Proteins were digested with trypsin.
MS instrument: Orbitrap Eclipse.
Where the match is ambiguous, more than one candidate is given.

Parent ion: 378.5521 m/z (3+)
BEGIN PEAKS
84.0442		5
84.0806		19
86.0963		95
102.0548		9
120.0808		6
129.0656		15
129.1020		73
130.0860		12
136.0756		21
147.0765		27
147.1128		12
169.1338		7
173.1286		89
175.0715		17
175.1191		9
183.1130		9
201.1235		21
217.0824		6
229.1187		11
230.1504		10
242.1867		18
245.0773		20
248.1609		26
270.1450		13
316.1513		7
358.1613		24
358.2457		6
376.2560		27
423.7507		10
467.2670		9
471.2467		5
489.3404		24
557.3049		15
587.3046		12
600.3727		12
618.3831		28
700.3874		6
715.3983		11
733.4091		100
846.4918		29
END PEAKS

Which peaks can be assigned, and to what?
| m/z | ion |
|---|---|
| 147.1128 | y1 |
| 248.1609 | y2 |
| 376.2560 | y3 |
| 489.3404 | y4 |
| 618.3831 | y5 |
| 733.4091 | y6 |
| 846.4918 | y7 |
| 423.7507 | y7²⁺ |
| 467.2670 | y8²⁺ |
| 201.1235 | b2 |
| 129.1020 | y1-H2O |
| 130.0860 | y1-NH3 |
| 230.1504 | y2-H2O |
| 358.2457 | y3-H2O |
| 600.3727 | y5-H2O |
| 715.3983 | y6-H2O |
| 183.1130 | b2-H2O |
| 270.1450 | b3-H2O |
| 173.1286 | a2 |
| 147.0765 | SS-CO internal |
| 175.0715 | SS internal |
| 217.0824 | DE-CO internal |
| 229.1187 | LD internal |
| 242.1867 | LK internal |
| 245.0773 | DE internal |
| 316.1513 | SLD internal |
| 358.1613 | LDE internal |
| 471.2467 | LDEL internal |
| 84.0442 | E-H2O immonium |
| 84.0806 | K-NH3 immonium |
| 86.0963 | L/I immonium |
| 102.0548 | E immonium |

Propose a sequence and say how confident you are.
  ISSLDELKTK [firm]

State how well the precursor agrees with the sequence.
With a calculated m/z of 378.5519, the error comes to +0.5 ppm.

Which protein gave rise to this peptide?
Structural constituent of ribosome (KIW84_055865, A0A9D4WYY3, Pisum sativum), residues 218 to 227.